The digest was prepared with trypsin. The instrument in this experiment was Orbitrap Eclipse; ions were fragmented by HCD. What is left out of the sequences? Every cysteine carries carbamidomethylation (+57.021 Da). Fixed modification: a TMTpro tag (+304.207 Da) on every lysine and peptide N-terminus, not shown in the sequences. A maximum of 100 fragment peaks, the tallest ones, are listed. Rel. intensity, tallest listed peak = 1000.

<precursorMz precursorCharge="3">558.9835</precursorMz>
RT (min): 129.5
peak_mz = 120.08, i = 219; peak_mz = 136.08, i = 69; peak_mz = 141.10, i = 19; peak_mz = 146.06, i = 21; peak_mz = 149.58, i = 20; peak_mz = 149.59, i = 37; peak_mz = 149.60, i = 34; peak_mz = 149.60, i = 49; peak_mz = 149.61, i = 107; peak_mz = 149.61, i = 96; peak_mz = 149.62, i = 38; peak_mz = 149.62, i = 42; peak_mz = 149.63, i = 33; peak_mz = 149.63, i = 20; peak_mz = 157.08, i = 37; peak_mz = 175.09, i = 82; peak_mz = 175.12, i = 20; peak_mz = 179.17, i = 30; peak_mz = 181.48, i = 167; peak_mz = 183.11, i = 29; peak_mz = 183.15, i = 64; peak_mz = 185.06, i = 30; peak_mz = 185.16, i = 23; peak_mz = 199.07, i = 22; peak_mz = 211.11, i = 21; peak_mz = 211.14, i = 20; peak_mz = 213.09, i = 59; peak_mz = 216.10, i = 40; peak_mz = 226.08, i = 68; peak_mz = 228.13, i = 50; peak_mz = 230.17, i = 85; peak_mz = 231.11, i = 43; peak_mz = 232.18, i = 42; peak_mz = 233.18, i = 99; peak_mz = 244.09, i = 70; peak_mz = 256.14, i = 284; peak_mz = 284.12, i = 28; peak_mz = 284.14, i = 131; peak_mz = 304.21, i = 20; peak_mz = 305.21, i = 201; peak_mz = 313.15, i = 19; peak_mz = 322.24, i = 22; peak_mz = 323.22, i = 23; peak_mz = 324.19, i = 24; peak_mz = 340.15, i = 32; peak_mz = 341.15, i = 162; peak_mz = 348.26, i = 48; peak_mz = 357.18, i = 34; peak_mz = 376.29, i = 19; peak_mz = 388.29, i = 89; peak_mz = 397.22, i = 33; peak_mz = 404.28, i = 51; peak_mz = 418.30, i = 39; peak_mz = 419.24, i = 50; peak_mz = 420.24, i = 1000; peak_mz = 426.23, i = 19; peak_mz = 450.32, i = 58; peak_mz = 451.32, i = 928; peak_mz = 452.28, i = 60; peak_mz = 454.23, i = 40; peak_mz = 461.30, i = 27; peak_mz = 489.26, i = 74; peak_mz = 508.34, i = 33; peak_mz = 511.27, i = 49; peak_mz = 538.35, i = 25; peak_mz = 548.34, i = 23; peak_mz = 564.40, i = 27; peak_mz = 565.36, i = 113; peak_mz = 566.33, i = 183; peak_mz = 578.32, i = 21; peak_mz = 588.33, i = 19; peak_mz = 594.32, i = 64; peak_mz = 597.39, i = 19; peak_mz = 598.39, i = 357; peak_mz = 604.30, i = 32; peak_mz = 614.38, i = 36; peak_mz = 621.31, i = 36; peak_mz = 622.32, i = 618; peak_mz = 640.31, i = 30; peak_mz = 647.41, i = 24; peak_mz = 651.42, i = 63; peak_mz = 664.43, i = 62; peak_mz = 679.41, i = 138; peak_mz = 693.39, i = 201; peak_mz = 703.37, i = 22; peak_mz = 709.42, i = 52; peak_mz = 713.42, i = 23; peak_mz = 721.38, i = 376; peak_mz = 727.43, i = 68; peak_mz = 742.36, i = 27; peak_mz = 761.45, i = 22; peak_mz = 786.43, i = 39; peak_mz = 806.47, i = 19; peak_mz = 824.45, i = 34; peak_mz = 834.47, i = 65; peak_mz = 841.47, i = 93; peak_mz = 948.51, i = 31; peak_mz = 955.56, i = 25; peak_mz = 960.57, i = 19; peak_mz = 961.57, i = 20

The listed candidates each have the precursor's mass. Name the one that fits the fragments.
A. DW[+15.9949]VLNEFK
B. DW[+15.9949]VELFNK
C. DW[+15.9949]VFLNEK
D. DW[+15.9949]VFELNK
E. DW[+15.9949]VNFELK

Answer: A
Matching b and y ions: 9 for A, 5 for B, 4 for C, 5 for D and 5 for E.

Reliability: 90%
Assignments: 120.08 imm(F), 216.10 int(NE-CO), 226.08 int(NE-H2O), 228.13 int(LN), 244.09 int(NE), 305.21 tag ion, 357.18 int(LNE), 419.24 y7(3+), 420.24 b1, 451.32 y1, 594.32 a2, 598.39 y2, 604.30 b2-H2O, 622.32 b2, 693.39 a3, 703.37 b3-H2O, 709.42 y3-H2O, 721.38 b3, 727.43 y3, 806.47 a4, 824.45 y4-NH3, 834.47 b4, 841.47 y4, 948.51 b5